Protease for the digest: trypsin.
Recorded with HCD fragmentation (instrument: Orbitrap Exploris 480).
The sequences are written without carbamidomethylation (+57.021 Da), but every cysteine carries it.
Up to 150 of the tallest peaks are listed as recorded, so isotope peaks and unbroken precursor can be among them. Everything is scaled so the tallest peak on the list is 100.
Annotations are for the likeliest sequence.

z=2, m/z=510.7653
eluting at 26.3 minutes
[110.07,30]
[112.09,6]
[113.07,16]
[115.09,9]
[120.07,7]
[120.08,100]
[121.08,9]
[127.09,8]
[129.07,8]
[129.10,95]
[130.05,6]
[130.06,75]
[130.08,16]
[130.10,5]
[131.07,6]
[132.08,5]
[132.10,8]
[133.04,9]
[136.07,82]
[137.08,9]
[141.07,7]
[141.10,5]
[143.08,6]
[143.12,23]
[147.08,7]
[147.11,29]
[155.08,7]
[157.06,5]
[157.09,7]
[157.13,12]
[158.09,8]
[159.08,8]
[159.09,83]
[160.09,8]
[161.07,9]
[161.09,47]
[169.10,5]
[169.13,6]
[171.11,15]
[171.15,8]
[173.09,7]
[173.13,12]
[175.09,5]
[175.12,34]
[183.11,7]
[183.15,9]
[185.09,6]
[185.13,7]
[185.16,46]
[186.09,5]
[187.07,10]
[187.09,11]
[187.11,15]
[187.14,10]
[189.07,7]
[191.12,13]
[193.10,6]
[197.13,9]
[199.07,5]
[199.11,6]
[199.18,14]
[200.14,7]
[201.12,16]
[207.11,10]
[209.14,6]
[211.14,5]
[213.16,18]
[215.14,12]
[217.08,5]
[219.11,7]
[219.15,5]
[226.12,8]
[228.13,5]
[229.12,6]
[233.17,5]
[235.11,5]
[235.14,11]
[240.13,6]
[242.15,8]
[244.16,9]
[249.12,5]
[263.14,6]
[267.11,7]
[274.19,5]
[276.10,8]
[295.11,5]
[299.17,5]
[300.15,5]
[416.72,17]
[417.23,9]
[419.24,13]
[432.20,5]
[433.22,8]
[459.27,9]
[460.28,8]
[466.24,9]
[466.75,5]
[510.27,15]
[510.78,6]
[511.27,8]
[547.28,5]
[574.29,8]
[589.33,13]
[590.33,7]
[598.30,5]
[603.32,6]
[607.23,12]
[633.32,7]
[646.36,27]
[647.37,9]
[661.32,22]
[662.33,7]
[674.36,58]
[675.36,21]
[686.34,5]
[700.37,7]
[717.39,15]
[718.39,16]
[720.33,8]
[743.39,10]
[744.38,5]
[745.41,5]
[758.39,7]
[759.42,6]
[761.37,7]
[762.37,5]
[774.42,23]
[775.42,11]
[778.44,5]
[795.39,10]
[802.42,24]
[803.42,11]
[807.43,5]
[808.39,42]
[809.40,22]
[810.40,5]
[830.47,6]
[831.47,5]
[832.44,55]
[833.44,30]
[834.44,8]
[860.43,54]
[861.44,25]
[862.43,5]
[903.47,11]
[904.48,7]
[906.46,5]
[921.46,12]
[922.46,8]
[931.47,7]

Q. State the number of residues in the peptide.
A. Residue count: 9.

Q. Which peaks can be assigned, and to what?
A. y2 = 161.09, y7 = 758.39, y8 = 921.46, b2 = 263.14, b3 = 419.24, b5 = 603.32, b6 = 674.36, b7 = 860.43, b8 = 931.47, b8^2 = 466.24, y2-18 = 143.08, a2 = 235.14, a6 = 646.36, a7 = 832.44, a8 = 903.47, Imm-R-17 = 112.09, Imm-Y = 136.07, Imm-W = 159.09, Imm-Y M+1 = 137.08, Imm-W M+1 = 160.09, b8^2 M+1 = 466.75, a6 M+1 = 647.37, b6 M+1 = 675.36, a7 M+1 = 833.44, a7 M+2 = 834.44, b7 M+1 = 861.44, b7 M+2 = 862.43, a8 M+1 = 904.48, y8 M+1 = 922.46

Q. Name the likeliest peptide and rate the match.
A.
1. VYRPSAWAA | firm